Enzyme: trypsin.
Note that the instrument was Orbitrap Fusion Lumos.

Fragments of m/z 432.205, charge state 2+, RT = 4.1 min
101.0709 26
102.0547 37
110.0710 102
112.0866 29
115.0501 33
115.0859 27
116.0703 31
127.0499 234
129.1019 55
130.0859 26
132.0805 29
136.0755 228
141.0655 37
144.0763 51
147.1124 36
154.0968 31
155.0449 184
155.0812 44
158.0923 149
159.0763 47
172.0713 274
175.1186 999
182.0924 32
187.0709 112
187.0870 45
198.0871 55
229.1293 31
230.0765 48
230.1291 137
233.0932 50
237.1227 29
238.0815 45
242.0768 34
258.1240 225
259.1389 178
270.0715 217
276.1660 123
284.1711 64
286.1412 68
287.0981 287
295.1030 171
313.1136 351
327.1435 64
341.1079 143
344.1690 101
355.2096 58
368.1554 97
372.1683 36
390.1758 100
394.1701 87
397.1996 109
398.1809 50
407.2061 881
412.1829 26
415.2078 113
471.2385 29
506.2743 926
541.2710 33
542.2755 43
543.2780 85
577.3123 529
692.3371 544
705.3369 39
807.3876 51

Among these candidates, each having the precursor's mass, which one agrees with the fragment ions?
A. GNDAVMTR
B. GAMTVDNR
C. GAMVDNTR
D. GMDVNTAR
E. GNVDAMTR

Pick A, GNDAVMTR. Series b and y, matched ions: 8 for A, 1 for B, 2 for C, 1 for D and 5 for E.

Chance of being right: 0.99
Peak annotations: 175.12 = y1, 276.17 = y2, 407.21 = y3, 506.27 = y4, 577.31 = y5, 692.34 = y6, 172.07 = b2, 287.10 = b3, 158.09 = y1-17, 259.14 = y2-17, 390.18 = y3-17, 155.04 = b2-17, 270.07 = b3-17, 341.11 = b4-17, 144.08 = a2, 159.08 = DA-28 internal, 187.07 = DA internal, 230.08 = ND internal, 233.09 = MT internal, 286.14 = DAV internal, 112.09 = imm(R-17)